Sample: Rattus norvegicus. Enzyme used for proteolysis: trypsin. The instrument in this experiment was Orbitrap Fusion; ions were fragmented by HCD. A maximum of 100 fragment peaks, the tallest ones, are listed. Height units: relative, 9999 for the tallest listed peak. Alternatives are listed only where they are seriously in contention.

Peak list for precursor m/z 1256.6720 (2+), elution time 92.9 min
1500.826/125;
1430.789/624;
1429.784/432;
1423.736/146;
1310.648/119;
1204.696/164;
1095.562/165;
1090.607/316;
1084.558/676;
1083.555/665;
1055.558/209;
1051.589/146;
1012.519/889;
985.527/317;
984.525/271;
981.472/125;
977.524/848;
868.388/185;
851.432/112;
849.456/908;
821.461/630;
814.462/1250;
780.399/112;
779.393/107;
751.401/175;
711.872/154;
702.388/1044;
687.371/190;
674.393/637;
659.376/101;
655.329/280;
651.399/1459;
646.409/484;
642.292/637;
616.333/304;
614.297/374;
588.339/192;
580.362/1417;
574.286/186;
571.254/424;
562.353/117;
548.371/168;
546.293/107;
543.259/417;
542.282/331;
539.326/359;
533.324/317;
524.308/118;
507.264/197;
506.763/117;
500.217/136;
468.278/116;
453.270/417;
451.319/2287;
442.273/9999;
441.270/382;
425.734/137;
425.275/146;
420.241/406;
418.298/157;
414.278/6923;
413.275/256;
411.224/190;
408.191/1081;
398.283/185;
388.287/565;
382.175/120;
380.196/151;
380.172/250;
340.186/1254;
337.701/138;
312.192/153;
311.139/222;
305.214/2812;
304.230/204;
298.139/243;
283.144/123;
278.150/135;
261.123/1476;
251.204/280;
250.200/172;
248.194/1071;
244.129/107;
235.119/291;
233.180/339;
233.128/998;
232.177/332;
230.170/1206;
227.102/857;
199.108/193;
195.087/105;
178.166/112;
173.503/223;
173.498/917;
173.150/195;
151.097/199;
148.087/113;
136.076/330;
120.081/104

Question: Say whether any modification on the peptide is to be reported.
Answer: Yes, it carries a TMTpro tag on the N-terminus and a TMTpro tag on K15.

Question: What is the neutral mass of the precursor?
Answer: Result 2511.329 Da; calc: (m/z − 1.00728) × 2.

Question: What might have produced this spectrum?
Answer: [TMTpro]-HPYFYAPELLYYAEK[TMTpro], probability 0.99

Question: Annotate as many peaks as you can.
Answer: 451.319 = y1; 580.362 = y2; 651.399 = y3; 814.462 = y4; 977.524 = y5; 1090.607 = y6; 1429.784 = y9; 1500.826 = y10; 442.273 = b1; 539.326 = b2; 702.388 = b3; 849.456 = b4; 1012.519 = b5; 1083.555 = b6; 655.329 = b8++; 711.872 = b9++; 562.353 = y2-H2O; 414.278 = a1; 674.393 = a3; 821.461 = a4; 984.525 = a5; 1055.558 = a6; 199.108 = internal-PE-CO; 227.102 = internal-PE; 233.128 = internal-PY-CO; 261.123 = internal-PY; 283.144 = internal-YF-CO; 298.139 = internal-APE; 311.139 = internal-YF; 340.186 = internal-PEL; 382.175 = internal-FYA; 408.191 = internal-PYF; 411.224 = internal-APEL; 453.270 = internal-PELL; 571.254 = internal-PYFY; 616.333 = internal-PELLY; 642.292 = internal-PYFYA; 779.393 = internal-PELLYY; 120.081 = imm(F); 136.076 = imm(Y); 305.214 = intact tag; 985.527 = a5 iso1; 1084.558 = b6 iso1; 1430.789 = y9 iso1